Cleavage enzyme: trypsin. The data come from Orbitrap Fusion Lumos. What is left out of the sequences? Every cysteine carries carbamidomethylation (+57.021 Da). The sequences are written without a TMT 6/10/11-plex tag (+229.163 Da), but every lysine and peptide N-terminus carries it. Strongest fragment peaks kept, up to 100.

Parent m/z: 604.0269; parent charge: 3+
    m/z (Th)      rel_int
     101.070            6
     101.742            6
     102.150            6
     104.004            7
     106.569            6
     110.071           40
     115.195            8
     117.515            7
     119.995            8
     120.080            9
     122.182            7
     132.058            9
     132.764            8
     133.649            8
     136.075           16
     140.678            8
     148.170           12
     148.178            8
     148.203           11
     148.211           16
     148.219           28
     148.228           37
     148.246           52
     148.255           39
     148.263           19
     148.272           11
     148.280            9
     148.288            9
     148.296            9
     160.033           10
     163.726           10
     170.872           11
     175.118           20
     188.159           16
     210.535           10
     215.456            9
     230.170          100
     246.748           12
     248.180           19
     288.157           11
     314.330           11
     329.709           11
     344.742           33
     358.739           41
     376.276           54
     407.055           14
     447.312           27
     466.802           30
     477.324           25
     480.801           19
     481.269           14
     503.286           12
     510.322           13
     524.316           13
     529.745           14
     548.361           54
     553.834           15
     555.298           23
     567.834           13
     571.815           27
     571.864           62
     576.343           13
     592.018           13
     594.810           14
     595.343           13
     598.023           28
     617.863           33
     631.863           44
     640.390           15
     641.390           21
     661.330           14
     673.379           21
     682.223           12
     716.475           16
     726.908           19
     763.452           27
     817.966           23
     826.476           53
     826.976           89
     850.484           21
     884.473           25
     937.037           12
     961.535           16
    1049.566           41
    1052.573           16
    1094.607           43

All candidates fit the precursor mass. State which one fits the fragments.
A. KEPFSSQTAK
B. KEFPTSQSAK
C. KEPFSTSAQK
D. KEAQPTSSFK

(A)

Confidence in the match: confident, 99%
Peak identities:
101.070 imm(Q)
120.080 imm(F)
230.170 intact tag
329.709 y4-H2O^2
358.739 b2^2
376.276 y1
447.312 y2
480.801 b4^2
524.316 b5^2
548.361 y3
567.834 b6^2
598.023 prec-H2O^3
631.863 b7^2
673.379 b8-H2O^2
716.475 b2
763.452 y5
850.484 y6
1094.607 y8